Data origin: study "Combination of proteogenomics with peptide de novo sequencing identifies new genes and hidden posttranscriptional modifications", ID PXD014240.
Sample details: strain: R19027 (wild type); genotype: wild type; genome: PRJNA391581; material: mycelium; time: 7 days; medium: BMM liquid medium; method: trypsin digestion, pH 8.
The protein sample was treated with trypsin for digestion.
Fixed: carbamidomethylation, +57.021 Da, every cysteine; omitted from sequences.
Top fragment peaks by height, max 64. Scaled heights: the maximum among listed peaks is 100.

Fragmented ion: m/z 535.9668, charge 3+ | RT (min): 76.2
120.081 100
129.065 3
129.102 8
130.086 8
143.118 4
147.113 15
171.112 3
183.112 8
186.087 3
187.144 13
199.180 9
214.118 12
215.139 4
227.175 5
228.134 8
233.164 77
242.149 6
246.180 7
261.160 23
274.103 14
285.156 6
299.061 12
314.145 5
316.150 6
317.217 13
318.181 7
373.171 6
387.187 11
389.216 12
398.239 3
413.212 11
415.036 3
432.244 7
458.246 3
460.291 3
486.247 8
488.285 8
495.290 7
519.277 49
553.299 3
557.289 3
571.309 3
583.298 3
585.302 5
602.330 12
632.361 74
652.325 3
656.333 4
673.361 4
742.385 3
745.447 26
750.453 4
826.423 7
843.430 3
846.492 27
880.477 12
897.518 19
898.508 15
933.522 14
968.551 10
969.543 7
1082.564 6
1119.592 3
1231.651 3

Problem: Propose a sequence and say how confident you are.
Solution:
1. FLGAVNASTLLSDAVK: 0.99

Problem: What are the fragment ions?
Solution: F immonium (120.081) | GA internal (129.065) | y1-H2O (129.102) | y1-NH3 (130.086) | LG-CO internal (143.118) | y1 (147.113) | LG internal (171.112) | NA internal (186.087) | TL-CO internal (187.144) | LL-CO internal (199.180) | VN internal (214.118) | TL internal (215.139) | LL internal (227.175) | GAV internal (228.134) | a2 (233.164) | LGA internal (242.149) | y2 (246.180) | b2 (261.160) | SDA internal (274.103) | AVN internal (285.156) | LSD internal (316.150) | y3 (317.217) | b3 (318.181) | SDAV internal (373.171) | LSDA internal (387.187) | b4 (389.216) | y4 (432.244) | a5 (460.291) | b5 (488.285) | y5 (519.277) | b6-NH3 (585.302) | b6 (602.330) | y6 (632.361) | b7-NH3 (656.333) | b7 (673.361) | b8-H2O (742.385) | y7 (745.447) | b9-H2O (843.430) | y8 (846.492) | y9 (933.522)

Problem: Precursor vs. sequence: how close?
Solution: Calculated m/z 535.9664 implies an error of +0.7 ppm.

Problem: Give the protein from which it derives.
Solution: Uncharacterized protein (SMACR_00858, A0A8S9A3Z1), residues 89 to 104.